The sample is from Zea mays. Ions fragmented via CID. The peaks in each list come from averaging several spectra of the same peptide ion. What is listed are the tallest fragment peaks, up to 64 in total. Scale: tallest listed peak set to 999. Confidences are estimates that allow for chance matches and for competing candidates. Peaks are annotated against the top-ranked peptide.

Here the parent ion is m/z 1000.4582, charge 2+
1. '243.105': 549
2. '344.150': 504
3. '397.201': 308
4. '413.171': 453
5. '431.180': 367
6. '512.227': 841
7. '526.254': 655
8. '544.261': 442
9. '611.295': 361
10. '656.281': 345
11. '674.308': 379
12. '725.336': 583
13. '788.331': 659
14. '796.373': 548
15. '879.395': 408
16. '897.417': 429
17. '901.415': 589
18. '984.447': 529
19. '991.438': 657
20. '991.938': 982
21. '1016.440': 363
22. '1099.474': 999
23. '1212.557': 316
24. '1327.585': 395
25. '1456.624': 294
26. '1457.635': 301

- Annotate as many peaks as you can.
  397.201  y3
512.227  y4
611.295  y5
725.336  y6
796.373  y7
897.417  y8
984.447  y9
1099.474  y10
1212.557  y11
1327.585  y12
1456.624  y13
879.395  y16++
243.105  b2
344.150  b3
431.180  b4
544.261  b5
788.331  b7
901.415  b8
1016.440  b9
413.171  b4-H2O
526.254  b5-H2O
656.281  b6-NH3
991.438  prec-H2O++
991.938  prec-NH3++
1457.635  y13 13C

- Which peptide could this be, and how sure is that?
  NQTSLEDIDSTANVDSYK 0.99

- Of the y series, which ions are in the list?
  y3, y4, y5, y6, y7, y8, y9, y10, y11, y12, y13 and y16.

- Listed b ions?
  b2, b3, b4, b5, b7, b8 and b9.

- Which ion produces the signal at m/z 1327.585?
  The ion y12 accounts for m/z 1327.585: the last 12 residues (DIDSTANVDSYK), charge 1+.